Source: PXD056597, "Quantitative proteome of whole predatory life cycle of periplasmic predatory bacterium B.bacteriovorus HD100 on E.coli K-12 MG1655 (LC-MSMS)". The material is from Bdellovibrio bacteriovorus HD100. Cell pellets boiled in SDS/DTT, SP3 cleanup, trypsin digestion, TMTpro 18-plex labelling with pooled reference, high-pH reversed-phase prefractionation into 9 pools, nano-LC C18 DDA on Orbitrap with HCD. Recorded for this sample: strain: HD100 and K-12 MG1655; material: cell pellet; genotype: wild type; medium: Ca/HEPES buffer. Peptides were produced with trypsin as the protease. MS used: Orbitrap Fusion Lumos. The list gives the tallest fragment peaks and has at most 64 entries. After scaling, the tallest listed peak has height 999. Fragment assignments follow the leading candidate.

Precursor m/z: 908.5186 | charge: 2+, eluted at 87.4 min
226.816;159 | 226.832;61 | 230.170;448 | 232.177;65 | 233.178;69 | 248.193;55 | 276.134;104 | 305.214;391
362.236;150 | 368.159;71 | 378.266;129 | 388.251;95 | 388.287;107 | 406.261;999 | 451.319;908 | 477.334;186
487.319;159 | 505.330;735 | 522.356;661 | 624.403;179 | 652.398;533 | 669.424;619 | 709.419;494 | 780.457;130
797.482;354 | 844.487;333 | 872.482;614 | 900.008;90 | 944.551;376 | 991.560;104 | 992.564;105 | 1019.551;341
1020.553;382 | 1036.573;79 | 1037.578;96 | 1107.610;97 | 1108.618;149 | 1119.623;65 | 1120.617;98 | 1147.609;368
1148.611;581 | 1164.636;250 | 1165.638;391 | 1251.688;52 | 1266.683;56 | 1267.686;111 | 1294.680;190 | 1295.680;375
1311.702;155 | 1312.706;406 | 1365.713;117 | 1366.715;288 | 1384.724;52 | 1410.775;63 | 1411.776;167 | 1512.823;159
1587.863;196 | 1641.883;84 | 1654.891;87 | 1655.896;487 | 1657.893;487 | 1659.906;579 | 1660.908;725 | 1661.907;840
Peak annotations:
| m/z | ion |
|---|---|
| 406.261 | b1 |
| 451.319 | y1 |
| 505.330 | b2 |
| 522.356 | y2 |
| 669.424 | y3 |
| 872.482 | b5 |
| 652.398 | b3 |
| 709.419 | b4 |
| 305.214 | intact tag |
| 1020.553 | b6 isotope |
| 944.551 | y5 |
| 1147.609 | b7 |
| 797.482 | y4 |
| 1019.551 | b6 |
| 844.487 | a5 |
| 1164.636 | y7 |
| 1294.680 | b8 |
| 477.334 | a2 |
| 624.403 | a3 |
| 487.319 | b2-H2O |
| 1311.702 | y8 |
| 780.457 | y4-NH3 |
| 378.266 | a1 |
| 1365.713 | b9 |
| 992.564 | a6 isotope |
| 991.560 | a6 |
| 276.134 | int FQ |
| 1107.610 | y6 |
| 900.008 | p-NH3(2+) |
| 368.159 | int FGY |
| 1410.775 | y9 |
| 1266.683 | a8 |
Peptide call: [+304.2071]-TVFGYFQFAK[+304.2071]
Assignment confidence: high, 99%
Competing matches: -
Share of listed intensity explained: 57%; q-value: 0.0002